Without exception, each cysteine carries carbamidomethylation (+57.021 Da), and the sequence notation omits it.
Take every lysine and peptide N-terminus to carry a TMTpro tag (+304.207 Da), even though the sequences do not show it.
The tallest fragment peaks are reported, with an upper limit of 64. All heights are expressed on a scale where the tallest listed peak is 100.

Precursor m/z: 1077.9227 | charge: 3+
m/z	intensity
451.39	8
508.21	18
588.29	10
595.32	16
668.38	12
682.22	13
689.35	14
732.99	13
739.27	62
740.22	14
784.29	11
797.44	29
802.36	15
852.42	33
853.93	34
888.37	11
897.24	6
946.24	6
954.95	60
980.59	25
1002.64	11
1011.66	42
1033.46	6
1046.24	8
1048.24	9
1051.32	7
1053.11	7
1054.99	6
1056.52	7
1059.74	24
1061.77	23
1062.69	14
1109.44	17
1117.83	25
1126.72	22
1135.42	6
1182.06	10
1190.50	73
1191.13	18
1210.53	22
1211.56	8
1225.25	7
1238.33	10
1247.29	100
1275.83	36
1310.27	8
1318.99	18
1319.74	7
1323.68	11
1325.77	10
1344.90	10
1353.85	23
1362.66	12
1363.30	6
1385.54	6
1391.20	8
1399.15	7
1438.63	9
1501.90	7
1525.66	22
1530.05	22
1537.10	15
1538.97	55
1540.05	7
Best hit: ENKNLQEEISDLTEQLGSSGK, 0.99
Modifications: only the fixed ones | Precursor mass error: +0.3 ppm | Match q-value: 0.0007 | Protein match: Myosin-7 (MYH7, P12883) | Organism: Homo sapiens | Residues the ladder does not order: E1-Q6, E14-Q15
Assignments: 451.39 y_1, 508.21 y_2, 595.32 y_3, 668.38 b_6++, 682.22 y_4, 732.99 b_7++, 739.27 y_5, 740.22 y_5 isotope, 797.44 b_8++, 852.42 y_6, 853.93 b_9++, 888.37 b_10-H2O++, 897.24 b_10++, 954.95 b_11++, 980.59 y_7 or b_3, 1002.64 b_12-H2O++, 1011.66 b_12++, 1053.11 b_13-H2O++, 1109.44 y_8, 1126.72 b_14++ or y_18++, 1190.50 b_15++, 1210.53 y_9, 1211.56 y_9 isotope, 1247.29 b_16++, 1275.83 b_17++, 1310.27 b_18-H2O++, 1318.99 b_18++, 1323.68 y_10, 1362.66 b_19++, 1438.63 y_11, 1525.66 y_12

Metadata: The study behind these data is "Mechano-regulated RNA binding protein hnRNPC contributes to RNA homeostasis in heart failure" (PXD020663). Sample species: Homo sapiens. The study asks how extracellular matrix remodelling in heart failure changes the RNA-binding protein hnRNPC, its localisation to the sarcomeric Z-disk, and alternative splicing. The proteomics part uses hnRNPC immunoprecipitation and TMT-labelled quantitative proteomics. Enzyme used for proteolysis: trypsin. Mass spectrometer: Orbitrap Fusion Lumos. Fragmentation method: CID. Fragments were measured at unit resolution, so match them within 0.5 m/z.